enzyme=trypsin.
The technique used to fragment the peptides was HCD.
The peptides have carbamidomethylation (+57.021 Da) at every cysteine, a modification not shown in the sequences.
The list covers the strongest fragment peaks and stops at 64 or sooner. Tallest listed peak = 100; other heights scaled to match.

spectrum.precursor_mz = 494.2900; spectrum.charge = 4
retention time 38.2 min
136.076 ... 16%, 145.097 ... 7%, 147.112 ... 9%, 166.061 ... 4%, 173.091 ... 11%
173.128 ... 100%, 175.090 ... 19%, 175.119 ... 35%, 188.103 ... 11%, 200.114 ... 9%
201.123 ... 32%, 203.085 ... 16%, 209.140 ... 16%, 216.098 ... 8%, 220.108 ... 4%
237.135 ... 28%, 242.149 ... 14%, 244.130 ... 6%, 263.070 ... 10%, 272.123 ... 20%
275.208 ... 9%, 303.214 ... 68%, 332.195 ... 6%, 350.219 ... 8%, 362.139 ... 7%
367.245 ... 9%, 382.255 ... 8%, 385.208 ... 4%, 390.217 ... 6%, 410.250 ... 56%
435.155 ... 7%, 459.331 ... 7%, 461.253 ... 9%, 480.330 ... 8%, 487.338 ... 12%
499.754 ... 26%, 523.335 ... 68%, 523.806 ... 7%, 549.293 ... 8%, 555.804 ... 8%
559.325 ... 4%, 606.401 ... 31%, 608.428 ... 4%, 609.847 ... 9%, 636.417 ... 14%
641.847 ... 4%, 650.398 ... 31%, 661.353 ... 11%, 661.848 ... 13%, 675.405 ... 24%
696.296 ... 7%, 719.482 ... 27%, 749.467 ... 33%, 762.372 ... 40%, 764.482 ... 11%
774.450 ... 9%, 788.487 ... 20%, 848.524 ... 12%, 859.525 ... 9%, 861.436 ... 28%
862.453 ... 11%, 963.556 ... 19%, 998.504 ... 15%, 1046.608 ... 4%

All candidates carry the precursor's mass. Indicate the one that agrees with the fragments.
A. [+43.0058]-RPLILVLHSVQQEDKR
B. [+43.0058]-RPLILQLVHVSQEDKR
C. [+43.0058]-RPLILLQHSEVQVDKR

[+43.0058]-RPLILQLVHVSQEDKR, listed as B.

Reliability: probable, 90%
Fragment assignments: 175.119 is y1; 200.114 is b1; 303.214 is y2; 350.219 is internal LVH; 382.255 is a3; 410.250 is b3; 499.754 is y8²⁺; 523.335 is b4; 549.293 is y9²⁺; 608.428 is a5; 636.417 is b5; 650.398 is b11²⁺; 661.353 is y11-NH3²⁺; 661.848 is y11-NH3²⁺ isotope; 762.372 is y6; 764.482 is b6; 861.436 is y7; 998.504 is y8